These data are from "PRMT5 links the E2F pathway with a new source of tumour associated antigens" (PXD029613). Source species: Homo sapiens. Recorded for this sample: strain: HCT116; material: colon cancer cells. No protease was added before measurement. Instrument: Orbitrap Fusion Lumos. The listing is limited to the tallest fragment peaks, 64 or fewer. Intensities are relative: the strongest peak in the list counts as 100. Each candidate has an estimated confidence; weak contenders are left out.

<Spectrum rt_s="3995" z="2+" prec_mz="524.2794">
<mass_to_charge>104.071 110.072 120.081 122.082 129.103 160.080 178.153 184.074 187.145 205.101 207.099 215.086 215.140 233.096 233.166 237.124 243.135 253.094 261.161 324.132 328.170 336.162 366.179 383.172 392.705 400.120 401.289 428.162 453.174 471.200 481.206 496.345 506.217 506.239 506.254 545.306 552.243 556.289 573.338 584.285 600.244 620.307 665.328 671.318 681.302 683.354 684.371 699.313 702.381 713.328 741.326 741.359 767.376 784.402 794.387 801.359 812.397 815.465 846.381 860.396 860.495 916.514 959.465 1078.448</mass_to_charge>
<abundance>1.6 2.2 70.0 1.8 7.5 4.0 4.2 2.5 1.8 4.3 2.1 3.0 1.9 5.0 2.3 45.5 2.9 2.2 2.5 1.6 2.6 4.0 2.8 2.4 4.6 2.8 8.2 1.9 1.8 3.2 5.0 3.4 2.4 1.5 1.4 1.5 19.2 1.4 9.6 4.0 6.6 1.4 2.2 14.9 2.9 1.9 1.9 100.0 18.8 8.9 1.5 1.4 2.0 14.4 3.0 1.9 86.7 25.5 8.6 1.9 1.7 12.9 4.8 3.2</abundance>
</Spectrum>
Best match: MTLEGDIRL, 0.99
Mods: none; Monoisotopic mass: 1046.5430 Da; Matched intensity: 16%; Protein: Serine/threonine-protein kinase 10 (STK10, O94804)
Interpreted peaks:
| m/z | ion |
|---|---|
| 205.101 | a2 |
| 215.086 | b2-18 |
| 233.096 | b2 |
| 328.170 | b3-18 |
| 401.289 | y3 |
| 573.338 | y5 |
| 684.371 | y6-18 |
| 702.381 | y6 |
| 815.465 | y7 |
| 916.514 | y8 |